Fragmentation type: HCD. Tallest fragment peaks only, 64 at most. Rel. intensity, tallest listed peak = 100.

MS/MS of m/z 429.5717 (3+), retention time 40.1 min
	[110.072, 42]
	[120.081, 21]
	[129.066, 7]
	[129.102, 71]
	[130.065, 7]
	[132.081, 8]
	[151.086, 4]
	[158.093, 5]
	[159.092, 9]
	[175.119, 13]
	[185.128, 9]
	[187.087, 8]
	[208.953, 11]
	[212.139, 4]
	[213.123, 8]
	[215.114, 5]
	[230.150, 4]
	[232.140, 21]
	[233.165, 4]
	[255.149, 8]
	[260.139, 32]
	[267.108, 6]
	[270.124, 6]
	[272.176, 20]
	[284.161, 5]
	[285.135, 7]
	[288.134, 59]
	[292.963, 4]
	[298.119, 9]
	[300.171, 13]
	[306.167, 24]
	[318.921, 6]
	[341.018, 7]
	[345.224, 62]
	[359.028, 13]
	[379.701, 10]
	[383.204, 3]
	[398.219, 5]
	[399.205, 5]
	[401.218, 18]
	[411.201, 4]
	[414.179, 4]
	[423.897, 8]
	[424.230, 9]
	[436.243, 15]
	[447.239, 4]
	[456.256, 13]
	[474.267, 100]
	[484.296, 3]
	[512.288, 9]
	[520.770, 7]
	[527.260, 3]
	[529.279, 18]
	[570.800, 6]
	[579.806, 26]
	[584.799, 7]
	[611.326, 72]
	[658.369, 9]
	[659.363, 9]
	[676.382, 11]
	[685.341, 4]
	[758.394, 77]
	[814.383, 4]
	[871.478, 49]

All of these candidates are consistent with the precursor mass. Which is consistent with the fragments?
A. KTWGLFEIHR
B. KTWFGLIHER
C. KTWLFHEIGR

Selected: C, KTWLFHEIGR. Matches among the b and y ions: 6 for A, 6 for B and 14 for C.

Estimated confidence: 0.99
Ions assigned: {"y4": 474.267, "y6": 758.394, "y5": 611.326, "y3": 345.224, "internal TW": 288.134, "y7": 871.478, "imm(H)": 110.072, "internal TW-CO": 260.139, "y9++": 579.806, "y5++": 306.167, "y2": 232.140, "imm(F)": 120.081, "internal WL-CO": 272.176, "internal TWL": 401.218, "y8++": 529.279, "y7++": 436.243, "internal WL": 300.171, "y1": 175.119, "y4-H2O": 456.256, "b5": 676.382, "y6++": 379.701, "b5-H2O": 658.369, "b4-NH3": 512.288, "imm(W)": 159.092, "p-NH3+++ M+1": 424.230, "p-NH3+++": 423.897, "b2-NH3": 213.123, "internal FH": 285.135, "y8-NH3++": 520.770, "y9-H2O++": 570.800, "internal TW-H2O": 270.124, "internal HE": 267.108, "y1-NH3": 158.093, "b3-H2O": 398.219, "b3-NH3": 399.205, "y2-NH3": 215.114, "internal WLF": 447.239, "b2": 230.150, "b2-H2O": 212.139, "internal FHE": 414.179, "internal TWL-H2O": 383.204, "internal LFHE": 527.260}